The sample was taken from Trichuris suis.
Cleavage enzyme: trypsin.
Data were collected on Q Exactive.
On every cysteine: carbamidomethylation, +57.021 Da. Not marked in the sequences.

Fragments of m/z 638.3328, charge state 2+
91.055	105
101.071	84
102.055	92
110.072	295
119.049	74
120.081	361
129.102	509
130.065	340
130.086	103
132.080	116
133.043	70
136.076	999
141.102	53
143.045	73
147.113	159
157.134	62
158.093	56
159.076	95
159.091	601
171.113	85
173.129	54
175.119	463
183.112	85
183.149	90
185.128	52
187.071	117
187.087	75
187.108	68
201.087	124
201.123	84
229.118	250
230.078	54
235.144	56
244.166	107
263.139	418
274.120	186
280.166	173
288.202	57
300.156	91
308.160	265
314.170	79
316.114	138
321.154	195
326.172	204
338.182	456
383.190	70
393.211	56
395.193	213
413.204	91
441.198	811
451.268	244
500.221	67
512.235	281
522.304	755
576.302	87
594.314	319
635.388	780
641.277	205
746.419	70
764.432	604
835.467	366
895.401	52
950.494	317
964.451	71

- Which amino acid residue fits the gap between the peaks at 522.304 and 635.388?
  The difference is 113.084, which corresponds to leucine or isoleucine (L/I), residue mass 113.084.

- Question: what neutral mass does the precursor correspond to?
  From (m/z − 1.00728) × 2 we get 1274.651 Da.

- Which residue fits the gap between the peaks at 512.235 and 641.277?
  Difference 129.042, in line with glutamate (E) (residue mass 129.043).

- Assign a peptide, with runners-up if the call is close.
  [-17.0265]-QTLDAEIAIYR
Reliability: high, 99%

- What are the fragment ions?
  y1	175.119
y2	338.182
y3	451.268
y4	522.304
y5	635.388
y6	764.432
y7	835.467
y8	950.494
b3	326.172
b4	441.198
b5	512.235
b6	641.277
y1-NH3	158.093
y2-NH3	321.154
y6-H2O	746.419
b3-H2O	308.160
a4	413.204
int. IA-CO	157.134
int. DA-CO	159.076
int. IA	185.128
int. DA	187.071
int. AE	201.087
int. LD-CO	201.123
int. LD	229.118
int. LDA	300.156
int. AEI	314.170
int. DAE	316.114
Imm-Q	101.071
Imm-E	102.055
Imm-Y	136.076

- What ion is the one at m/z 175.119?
  m/z 175.119 corresponds to y1, i.e. the last residue (R), charge 1+.

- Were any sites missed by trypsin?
  No missed sites.

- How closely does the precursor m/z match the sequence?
  With a calculated m/z of 638.3326, the error comes to +0.3 ppm.

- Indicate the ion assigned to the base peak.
  At m/z 136.076: Imm-Y, corresponding to the immonium ion of tyrosine.